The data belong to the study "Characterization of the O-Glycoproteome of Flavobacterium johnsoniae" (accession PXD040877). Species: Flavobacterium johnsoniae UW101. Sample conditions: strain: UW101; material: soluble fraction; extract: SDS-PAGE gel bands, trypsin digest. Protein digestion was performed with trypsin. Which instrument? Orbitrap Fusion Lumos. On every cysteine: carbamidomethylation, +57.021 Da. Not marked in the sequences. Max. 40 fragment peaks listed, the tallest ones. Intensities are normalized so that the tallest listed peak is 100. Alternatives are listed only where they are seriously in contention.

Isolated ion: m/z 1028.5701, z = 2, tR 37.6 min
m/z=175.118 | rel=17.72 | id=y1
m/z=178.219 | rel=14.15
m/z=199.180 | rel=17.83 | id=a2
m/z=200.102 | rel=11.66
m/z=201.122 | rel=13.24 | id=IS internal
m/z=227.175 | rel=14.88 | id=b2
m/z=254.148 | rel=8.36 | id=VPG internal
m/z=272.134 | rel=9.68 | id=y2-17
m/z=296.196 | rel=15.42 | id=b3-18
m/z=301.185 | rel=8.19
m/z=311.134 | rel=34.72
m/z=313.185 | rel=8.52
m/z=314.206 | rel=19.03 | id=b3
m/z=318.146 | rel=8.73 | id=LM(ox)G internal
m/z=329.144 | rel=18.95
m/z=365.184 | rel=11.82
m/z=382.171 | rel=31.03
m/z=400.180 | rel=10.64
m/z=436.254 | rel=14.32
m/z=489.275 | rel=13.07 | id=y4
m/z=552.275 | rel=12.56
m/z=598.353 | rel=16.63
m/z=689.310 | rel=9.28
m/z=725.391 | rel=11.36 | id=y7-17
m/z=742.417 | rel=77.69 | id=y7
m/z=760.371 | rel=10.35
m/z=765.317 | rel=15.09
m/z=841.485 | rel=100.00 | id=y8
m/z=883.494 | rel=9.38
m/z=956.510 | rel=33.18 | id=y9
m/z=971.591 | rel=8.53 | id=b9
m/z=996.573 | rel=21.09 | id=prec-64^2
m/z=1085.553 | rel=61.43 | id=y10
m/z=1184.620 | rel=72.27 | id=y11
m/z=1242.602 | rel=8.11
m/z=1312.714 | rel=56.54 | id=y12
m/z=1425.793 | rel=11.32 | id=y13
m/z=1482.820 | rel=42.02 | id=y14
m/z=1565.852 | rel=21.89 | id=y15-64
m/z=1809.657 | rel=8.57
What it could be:
* LISLM(ox)GLKVEDVPGVTVNR, confident
Modified residues: oxidation on M5; Monoisotopic mass: 2055.1398 Da; Error: -6.9 ppm; Bond coverage: 12 of 18; Taxon: Flavobacterium johnsoniae; Measured neutral mass: 2055.126 Da